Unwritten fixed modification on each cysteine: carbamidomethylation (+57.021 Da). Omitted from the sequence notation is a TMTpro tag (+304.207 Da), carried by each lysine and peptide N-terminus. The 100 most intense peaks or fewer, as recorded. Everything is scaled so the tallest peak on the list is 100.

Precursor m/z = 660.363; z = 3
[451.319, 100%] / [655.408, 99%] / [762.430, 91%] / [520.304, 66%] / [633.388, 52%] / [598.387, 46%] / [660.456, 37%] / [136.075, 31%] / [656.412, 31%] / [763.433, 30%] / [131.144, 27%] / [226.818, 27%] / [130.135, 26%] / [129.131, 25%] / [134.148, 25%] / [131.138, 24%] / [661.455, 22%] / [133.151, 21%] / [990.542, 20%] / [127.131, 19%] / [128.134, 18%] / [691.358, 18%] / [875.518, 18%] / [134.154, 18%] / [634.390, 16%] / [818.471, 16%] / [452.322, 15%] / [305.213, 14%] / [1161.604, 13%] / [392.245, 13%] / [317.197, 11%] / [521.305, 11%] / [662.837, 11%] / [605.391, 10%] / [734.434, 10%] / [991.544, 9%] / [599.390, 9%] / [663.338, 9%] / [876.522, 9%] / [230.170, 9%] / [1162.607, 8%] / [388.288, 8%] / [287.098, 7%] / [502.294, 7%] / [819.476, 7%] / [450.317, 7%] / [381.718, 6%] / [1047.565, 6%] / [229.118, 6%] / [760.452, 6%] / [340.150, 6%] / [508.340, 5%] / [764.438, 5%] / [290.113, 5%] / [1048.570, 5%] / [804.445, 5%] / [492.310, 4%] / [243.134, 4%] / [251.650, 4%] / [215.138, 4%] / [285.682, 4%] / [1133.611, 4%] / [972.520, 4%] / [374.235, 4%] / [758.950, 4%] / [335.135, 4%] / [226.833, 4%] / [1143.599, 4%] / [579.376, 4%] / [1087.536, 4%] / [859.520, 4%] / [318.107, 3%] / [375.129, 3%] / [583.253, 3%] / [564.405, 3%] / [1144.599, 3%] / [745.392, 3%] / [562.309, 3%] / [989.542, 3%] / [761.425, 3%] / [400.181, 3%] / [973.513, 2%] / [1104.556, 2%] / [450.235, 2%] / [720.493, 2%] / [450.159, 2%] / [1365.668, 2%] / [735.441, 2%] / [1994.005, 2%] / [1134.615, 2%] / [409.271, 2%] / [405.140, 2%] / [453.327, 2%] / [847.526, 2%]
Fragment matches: y1 = 451.319, y2 = 598.387, y3 = 655.408, y4 = 818.471, y6 = 989.542, y7 = 1104.556, b1 = 392.245, b2 = 520.304, b3 = 633.388, b4 = 762.430, b5 = 875.518, b6 = 990.542, b7 = 1047.565, b8 = 1161.604, y7-NH3 = 1087.536, b2-H2O = 502.294, b8-H2O = 1143.599, a2 = 492.310, a3 = 605.391, a4 = 734.434, a8 = 1133.611, internal LE-CO = 215.138, internal LD = 229.118, internal LE = 243.134, internal DGN = 287.098, internal GNY = 335.135, internal LDGN = 400.181, internal DGNY = 450.159, Y immonium = 136.075, tag ion = 305.213, reporter ion = 127.131, reporter ion = 128.134, reporter ion = 129.131, reporter ion = 130.135, reporter ion = 131.138, reporter ion = 131.144, reporter ion = 133.151, reporter ion = 134.148, reporter ion = 134.154, y1 M+1 = 452.322, y1 M+2 = 453.327, b2 M+1 = 521.305, y2 M+1 = 599.390, b3 M+1 = 634.390, y3 M+1 = 656.412, a4 M+1 = 735.441, b4 M+1 = 763.433, b4 M+2 = 764.438, y4 M+1 = 819.476, b5 M+1 = 876.522, b6 M+1 = 991.544, b7 M+1 = 1048.570, a8 M+1 = 1134.615, b8-H2O M+1 = 1144.599, b8 M+1 = 1162.607
Peptide: SQLELDGNYGFK
Assignment confidence: near certain
Also possible: n/a
Formula: C77[13C]14H141N17[15N]4O27; Calculated mass: 1978.0657 Da; Intensity explained: 80%; Bonds covered: 11 of 11; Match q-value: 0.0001; Organism: Bdellovibrio bacteriovorus; Residues whose order the peaks leave open: none

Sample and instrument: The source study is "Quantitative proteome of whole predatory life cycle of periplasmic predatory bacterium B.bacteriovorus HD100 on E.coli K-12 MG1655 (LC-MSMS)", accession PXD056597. Organism of origin: Bdellovibrio bacteriovorus HD100. Sample details: strain: HD100 and K-12 MG1655; material: cell pellet; genotype: wild type; medium: Ca/HEPES buffer. Digestion enzyme: trypsin. Note that the instrument was Orbitrap Fusion Lumos.